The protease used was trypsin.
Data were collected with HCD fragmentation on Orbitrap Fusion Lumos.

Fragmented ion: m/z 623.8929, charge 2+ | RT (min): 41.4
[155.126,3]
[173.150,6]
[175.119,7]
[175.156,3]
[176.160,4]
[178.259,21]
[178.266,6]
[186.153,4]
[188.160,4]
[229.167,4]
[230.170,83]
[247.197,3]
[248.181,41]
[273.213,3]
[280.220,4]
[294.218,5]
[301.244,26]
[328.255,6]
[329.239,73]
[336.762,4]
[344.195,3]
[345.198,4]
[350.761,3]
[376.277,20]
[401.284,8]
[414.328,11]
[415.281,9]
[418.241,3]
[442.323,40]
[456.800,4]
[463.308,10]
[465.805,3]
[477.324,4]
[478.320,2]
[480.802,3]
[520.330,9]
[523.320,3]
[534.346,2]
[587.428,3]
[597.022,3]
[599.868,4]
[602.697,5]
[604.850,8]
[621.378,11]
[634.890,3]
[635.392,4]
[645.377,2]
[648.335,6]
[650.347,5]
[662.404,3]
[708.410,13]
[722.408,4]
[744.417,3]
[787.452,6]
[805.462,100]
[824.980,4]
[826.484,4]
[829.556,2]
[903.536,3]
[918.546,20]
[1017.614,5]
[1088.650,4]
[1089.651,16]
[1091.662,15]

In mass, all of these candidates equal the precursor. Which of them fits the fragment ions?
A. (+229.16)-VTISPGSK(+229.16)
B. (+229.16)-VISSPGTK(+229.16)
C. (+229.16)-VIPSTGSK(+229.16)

Best fit: C

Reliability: 99%
Ions assigned: 805.462 is y(6); 230.170 is whole tag; 329.239 is b(1); 442.323 is b(2); 301.244 is a(1); 918.546 is y(7); 376.277 is y(1); 708.410 is y(5); 621.378 is y(4); 414.328 is a(2); 463.308 is y(2); 520.330 is y(3); 787.452 is y(6)-H2O